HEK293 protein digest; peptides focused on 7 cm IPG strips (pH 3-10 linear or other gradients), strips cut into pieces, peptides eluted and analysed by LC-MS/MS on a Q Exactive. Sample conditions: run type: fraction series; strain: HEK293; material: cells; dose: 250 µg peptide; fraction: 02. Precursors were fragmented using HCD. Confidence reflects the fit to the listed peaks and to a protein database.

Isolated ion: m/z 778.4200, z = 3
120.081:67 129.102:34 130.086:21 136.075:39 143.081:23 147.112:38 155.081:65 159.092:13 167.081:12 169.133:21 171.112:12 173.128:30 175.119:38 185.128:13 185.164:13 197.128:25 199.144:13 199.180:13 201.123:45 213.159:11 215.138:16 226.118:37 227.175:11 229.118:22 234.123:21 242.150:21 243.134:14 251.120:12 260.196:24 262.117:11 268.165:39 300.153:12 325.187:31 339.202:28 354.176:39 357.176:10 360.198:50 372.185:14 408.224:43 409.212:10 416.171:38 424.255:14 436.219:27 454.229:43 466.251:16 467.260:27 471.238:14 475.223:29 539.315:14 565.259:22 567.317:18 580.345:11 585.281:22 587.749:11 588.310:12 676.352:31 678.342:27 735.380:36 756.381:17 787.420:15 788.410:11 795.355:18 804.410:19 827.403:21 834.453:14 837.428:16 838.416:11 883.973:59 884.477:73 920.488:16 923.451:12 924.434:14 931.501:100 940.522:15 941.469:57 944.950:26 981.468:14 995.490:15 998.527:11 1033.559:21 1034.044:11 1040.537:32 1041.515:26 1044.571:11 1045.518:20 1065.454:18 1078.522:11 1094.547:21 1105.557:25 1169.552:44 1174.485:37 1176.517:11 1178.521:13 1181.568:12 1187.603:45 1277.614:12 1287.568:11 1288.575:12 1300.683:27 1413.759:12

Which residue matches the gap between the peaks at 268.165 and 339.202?
That is a gap of 71.037, so it matches alanine (A) (residue mass 71.037).

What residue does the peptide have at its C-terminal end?
The residue is lysine (K).

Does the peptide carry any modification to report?
No modification to report.

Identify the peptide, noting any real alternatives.
PGLADLPQQLLFVHQGETELK
Match probability: 99%
Could also be: none

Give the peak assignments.
120.081 imm(F), 129.102 y1-H2O, 130.086 y1-NH3, 147.112 y1, 155.081 b2, 242.150 internal-GLA, 260.196 y2, 268.165 b3, 300.153 internal-LAD, 339.202 b4, 354.176 internal-PQQ, 357.176 internal-GLAD, 436.219 b5-H2O, 454.229 b5, 467.260 internal-LPQQ, 471.238 y8++, 539.315 a6, 567.317 b6, 580.345 internal-PQQLL, 676.352 y6, 804.410 y7, 883.973 y15++, 884.477 y15++ isotope, 920.488 b9, 923.451 y8-H2O, 924.434 y8-NH3, 931.501 y16-H2O++, 940.522 y16++, 941.469 y8, 1033.559 b10, 1040.537 y9, 1187.603 y10, 1300.683 y11, 1413.759 y12

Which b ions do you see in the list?
b2, b3, b4, b5, b6, b9 and b10.

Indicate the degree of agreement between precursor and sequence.
The computed m/z is 778.4215; the error is therefore -1.9 ppm.

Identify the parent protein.
Glutamate-rich WD repeat-containing protein 1 (GRWD1, Q9BQ67), residues 398 to 418.

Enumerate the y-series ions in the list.
y1, y2, y6, y7, y8, y9, y10, y11, y12, y15 and y16.